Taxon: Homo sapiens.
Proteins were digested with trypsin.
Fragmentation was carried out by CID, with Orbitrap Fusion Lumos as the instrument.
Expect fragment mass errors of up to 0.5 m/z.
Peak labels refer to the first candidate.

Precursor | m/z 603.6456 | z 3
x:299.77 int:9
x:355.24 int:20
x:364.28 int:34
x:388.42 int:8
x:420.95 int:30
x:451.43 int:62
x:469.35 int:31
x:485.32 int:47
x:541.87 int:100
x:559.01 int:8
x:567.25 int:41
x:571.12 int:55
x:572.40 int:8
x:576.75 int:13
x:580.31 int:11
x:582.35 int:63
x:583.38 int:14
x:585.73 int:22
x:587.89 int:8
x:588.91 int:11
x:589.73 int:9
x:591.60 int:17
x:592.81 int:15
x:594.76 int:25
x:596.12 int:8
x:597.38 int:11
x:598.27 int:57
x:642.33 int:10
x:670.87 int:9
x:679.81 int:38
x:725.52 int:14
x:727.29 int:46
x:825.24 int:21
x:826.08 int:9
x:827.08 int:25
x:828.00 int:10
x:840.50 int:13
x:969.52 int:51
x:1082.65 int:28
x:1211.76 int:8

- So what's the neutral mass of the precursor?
  1807.915 Da, calculated as (m/z − 1.00728) × 3.

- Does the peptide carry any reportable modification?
  Yes, it bears a TMTpro tag on the N-terminus, oxidation on M9 and a TMTpro tag on K10.

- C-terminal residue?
  Lysine, symbol K.

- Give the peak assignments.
  b7++ 541.87
y1 451.43
b6 or y5 969.52
y5++ or b6++ 485.32
y3 727.29
b9++ 679.81
a1 364.28
b5++ 420.95
b7 1082.65
b4 725.52
y4 or b5 840.50
b8-H2O++ 597.38
y2++ 299.77
b9-H2O++ 670.87
b8 1211.76

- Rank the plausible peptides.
  [TMTpro]-SFGEDEIEM[Oxidation]K[TMTpro] (confidence 0.99)